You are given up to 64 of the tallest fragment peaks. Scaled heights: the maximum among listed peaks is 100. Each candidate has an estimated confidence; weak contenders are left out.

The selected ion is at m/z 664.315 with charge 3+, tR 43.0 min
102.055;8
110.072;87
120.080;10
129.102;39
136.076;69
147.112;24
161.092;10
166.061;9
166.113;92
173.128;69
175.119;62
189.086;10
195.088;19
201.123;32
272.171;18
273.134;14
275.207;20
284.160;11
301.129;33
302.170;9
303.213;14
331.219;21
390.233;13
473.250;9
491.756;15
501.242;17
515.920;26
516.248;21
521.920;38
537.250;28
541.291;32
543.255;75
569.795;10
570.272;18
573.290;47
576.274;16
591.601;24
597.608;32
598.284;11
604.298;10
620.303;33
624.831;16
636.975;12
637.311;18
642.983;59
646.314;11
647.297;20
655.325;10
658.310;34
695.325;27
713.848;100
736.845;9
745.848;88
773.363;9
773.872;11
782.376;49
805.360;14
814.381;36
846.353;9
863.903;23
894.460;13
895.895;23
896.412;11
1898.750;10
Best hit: SLYHTEDVPQEM[Oxidation]VDRR (99%)
PTMs: oxidation on M12
Matched intensity: 64%
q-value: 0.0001
Protein match: Eukaryotic translation initiation factor 3 subunit E (AXG93_3960s1480, A0A176VI58)
Residues: 60-75
Protein's organism: Marchantia polymorpha
Neutral mass: 1989.923 Da
Peak labels: y_1 at 175.12 | y_2 at 331.22 | y_2++ at 166.11 | y_9++ at 573.29 | y_11++ at 695.33 | y_12++ at 745.85 | y_13++ at 814.38 | y_13+++ at 543.26 | y_14+++ at 597.61 | b_2 at 201.12 | b_4 at 501.24 | b_7 at 846.35 | y_9-CH4SO++ at 541.29 | y_12-CH4SO++ at 713.85 | y_12-H2O++ at 736.85 | y_13-CH4SO++ at 782.38 | y_13-H2O++ at 805.36 | a_2 at 173.13 | a_4 at 473.25 | parent-CH4SO+++ at 642.98 | parent-H2O+++ at 658.31 | internal-YH-CO at 273.13 | internal-YH at 301.13 | immonium E at 102.06 | immonium H at 110.07 | immonium Y at 136.08

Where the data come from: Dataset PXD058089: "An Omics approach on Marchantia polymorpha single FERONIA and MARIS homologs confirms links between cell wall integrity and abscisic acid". Organism of origin: Marchantia polymorpha. Conditions of this sample: run type: fraction series; material: thallus with rhizoids; pooled conditions: Tak-1, Tak-2, Mpfer-1, Mpmri-1; extract: strong cation exchange fractionation; fraction: SCX fraction 8. For digestion, trypsin was used. Precursors were fragmented using HCD; instrument: Q Exactive Plus.